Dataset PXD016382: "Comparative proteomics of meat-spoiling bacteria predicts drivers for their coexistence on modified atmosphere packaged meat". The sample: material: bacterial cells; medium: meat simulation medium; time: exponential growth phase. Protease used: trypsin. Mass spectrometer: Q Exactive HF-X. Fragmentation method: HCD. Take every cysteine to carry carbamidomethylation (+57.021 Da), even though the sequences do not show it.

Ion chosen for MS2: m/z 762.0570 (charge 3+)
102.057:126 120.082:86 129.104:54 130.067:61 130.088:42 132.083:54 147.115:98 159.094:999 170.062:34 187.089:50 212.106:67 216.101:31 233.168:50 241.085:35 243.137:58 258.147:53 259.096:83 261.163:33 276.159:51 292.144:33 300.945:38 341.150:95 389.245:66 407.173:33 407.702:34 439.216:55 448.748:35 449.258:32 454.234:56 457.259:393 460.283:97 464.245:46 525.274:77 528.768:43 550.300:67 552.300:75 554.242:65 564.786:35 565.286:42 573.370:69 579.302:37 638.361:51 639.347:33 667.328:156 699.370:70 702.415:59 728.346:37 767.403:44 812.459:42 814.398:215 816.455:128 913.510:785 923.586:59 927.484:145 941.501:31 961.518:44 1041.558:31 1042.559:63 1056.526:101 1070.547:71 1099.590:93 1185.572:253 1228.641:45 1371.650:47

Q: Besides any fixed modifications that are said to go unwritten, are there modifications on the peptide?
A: No.

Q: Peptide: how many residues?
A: It contains 19 residues.

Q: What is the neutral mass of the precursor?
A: By the relation M = (m/z − 1.00728) × 3, M is 2283.149 Da.

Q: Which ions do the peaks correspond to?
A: 159.094 is immonium W, 913.510 is y8, 457.259 is y8(2+), 1185.572 is b10, 814.398 is b7, 667.328 is b6, 927.484 is b8, 816.455 is y7, 102.057 is immonium E, 1056.526 is b9, 147.115 is y1, 460.283 is y4, 341.150 is internal PNE, 1099.590 is y9, 120.082 is immonium F, 259.096 is internal EE, 525.274 is internal PNELA, 552.300 is internal PGHFI, 699.370 is internal PGHFIF, 573.370 is y5, 550.300 is y9(2+), 212.106 is internal PN, 389.245 is y3, 554.242 is b5, 702.415 is y6, 243.137 is internal IE, 454.234 is internal PNEL, 439.216 is internal PGHF, 129.104 is y1-H2O, 258.147 is y2-H2O, 638.361 is internal PNELAL, 276.159 is y2, 233.168 is internal FI-CO, 1371.650 is b11, 464.245 is b8(2+), 1228.641 is y10, 528.768 is b9(2+), 130.088 is y1-NH3, 448.748 is y8-NH3(2+), 241.085 is internal EE-H2O, 407.702 is b7(2+), 292.144 is internal PGH, 261.163 is internal FI, 407.173 is b4

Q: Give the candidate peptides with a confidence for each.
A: DPGHFIFIEEWPNELALEK
Conf.: 99%
Alternatives: none

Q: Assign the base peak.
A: The annotation at m/z 159.094 is immonium W, which stands for the immonium ion of tryptophan.

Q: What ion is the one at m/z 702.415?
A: Peak m/z 702.415 -> y6: the last 6 residues (ELALEK), charge 1+.